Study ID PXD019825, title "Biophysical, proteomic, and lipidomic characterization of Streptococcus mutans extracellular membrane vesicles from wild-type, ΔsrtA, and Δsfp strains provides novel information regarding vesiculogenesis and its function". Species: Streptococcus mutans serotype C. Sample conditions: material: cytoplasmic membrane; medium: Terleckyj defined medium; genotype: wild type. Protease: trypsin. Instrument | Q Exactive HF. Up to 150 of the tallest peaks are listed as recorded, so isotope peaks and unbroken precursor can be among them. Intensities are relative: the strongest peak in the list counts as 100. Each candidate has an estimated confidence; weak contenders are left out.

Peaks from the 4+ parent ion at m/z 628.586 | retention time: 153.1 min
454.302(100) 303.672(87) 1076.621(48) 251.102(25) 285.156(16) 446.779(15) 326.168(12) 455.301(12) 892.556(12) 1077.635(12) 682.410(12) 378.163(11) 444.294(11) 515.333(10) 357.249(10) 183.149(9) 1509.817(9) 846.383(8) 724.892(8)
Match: GVQMMLDAVVDYLPSPLDIPPIK
Confidence: 90%
Alternatives: -
Formula: C115H187N25O33S2
Cleavages seen: 6 of 22
Neutral mass: 2510.315 Da
Order not shown by the fragments: G1-Q3, M4-A8, V9-S15, P16-L17, D18-I19, P21-K23
Ion assignments:
| m/z | ion |
|---|---|
| 285.16 | b3 |
| 326.17 | int PLD |
| 357.25 | y3 |
| 378.16 | int VDY |
| 446.78 | y8 2+ |
| 454.30 | y4 |
| 682.41 | y6 |
| 846.38 | b8 |
| 892.56 | y8 |